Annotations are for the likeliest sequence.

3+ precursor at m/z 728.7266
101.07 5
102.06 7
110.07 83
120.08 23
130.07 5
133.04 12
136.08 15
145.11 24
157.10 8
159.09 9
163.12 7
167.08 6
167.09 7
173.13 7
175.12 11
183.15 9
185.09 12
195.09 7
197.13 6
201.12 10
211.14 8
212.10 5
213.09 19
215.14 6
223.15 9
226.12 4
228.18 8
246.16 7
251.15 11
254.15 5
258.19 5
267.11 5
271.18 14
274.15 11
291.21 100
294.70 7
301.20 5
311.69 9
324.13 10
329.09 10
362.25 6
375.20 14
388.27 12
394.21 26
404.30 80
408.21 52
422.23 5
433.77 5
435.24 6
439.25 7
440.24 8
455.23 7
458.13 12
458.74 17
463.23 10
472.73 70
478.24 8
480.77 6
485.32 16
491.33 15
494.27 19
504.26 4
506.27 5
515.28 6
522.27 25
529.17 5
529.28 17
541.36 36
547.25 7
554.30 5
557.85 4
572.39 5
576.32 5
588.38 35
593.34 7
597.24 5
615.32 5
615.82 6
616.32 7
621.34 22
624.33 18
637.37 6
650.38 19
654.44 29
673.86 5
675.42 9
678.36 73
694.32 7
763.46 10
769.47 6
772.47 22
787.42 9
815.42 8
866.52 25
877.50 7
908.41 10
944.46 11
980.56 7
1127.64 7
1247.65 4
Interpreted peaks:
* 291.21 = y1 +K(+144.10)
* 404.30 = y2 +L
* 541.36 = y3 +H
* 271.18 = y3++
* 654.44 = y4 +I
* 769.47 = y5 +D
* 866.52 = y6 +P
* 433.77 = y6++
* 980.56 = y7 +N
* 1127.64 = y8 +F
* 274.15 = b1 +(+144.10)-E
* 375.20 = b2 +T
* 522.27 = b3 +F
* 621.34 = b4 +V
* 678.36 = b5 +G
* 815.42 = b6 +H
* 408.21 = b6++
* 944.46 = b7 +E
* 472.73 = b7++
* 529.28 = b8++ +L
* 504.26 = b3-H2O
* 246.16 = a1
* 494.27 = a3
* 593.34 = a4
* 787.42 = a6
* 157.10 = int. VG
* 167.09 = int. GH-CO
* 185.09 = int. PD-CO
* 195.09 = int. GH
* 212.10 = int. NP
* 213.09 = int. PD
* 223.15 = int. IH-CO
* 251.15 = int. IH
* 267.11 = int. HE
* 324.13 = int. GHE
* 463.23 = int. PDIH
* 576.32 = int. PDIHL
* 102.06 = imm. E
* 110.07 = imm. H
* 120.08 = imm. F
* 145.11 = tag ion
Peptide call: (+144.10)-ETFVGHELFNPDIHLK(+144.10)
Assignment confidence: very strong
Chemical formula: C96[13C]6H154N24[15N]2O27 | Intensity explained: 63% | Bond coverage: 15 of 15 | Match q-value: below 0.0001 | From protein: Actin-like protein 7A (Actl7a, Q9QY84) | Residues: 120-135 | Residues the ladder does not order: none

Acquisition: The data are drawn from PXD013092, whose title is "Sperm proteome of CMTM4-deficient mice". The sample was sourced from Mus musculus. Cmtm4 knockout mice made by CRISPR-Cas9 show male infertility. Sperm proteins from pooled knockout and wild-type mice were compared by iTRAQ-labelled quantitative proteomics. Sample conditions: material: sperm; itraq mix: Cmtm4 knockout and wild type. Protease for the digest: trypsin. For these measurements the instrument was Q Exactive.